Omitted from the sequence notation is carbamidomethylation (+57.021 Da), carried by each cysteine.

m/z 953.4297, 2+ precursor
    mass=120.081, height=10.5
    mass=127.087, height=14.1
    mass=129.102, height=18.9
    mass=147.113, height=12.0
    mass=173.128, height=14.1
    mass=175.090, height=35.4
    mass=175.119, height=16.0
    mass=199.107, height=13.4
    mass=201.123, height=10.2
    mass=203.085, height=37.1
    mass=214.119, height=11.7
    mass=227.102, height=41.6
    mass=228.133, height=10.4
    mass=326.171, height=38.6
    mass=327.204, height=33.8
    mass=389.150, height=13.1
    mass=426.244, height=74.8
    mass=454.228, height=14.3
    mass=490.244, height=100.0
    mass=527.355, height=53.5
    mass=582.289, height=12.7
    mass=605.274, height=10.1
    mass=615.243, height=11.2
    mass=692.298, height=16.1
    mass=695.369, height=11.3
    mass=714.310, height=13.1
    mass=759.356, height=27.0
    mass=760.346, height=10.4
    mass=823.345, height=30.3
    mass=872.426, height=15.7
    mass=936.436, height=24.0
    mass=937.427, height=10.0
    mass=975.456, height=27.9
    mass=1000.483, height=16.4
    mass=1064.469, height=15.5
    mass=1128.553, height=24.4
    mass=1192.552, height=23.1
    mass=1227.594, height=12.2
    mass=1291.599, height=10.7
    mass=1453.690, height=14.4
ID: AMADPEVQQIMSDPAM(+15.99)R
Match probability: 99%
Competing matches: none
Calculated mass: 1904.8431 Da
Error: +0.9 ppm
Share of listed intensity explained: 72%
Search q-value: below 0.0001
Protein's organism: Homo sapiens
Precursor neutral mass: 1904.845 Da
Residues whose order the peaks leave open: A1-M2, A3-D4, P5-E6, P14-M16
Annotated peaks:
175.119,y1
490.244,y4
605.274,y5
692.298,y6
823.345,y7
936.436,y8
1064.469,y9
1192.552,y10
1291.599,y11
759.356,y13++
203.085,b2
389.150,b4
615.243,b6
714.310,b7
426.244,y4-CH4SO
872.426,y8-CH4SO
1000.483,y9-CH4SO
1128.553,y10-CH4SO
175.090,a2
199.107,internal PE-CO
227.102,internal PE
228.133,internal VQ
326.171,internal PEV
454.228,internal PEVQ
582.289,internal PEVQQ
695.369,internal PEVQQI

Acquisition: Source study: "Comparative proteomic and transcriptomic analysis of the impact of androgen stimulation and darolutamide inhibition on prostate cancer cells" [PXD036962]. Source species: Homo sapiens. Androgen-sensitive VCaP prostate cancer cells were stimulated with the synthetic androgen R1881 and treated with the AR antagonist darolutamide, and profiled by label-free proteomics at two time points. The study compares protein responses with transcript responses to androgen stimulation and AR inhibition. Sample details: strain: VCaP; material: prostate cancer cell line. Peptides were generated by digestion with trypsin. Measured on Q Exactive Plus (HCD).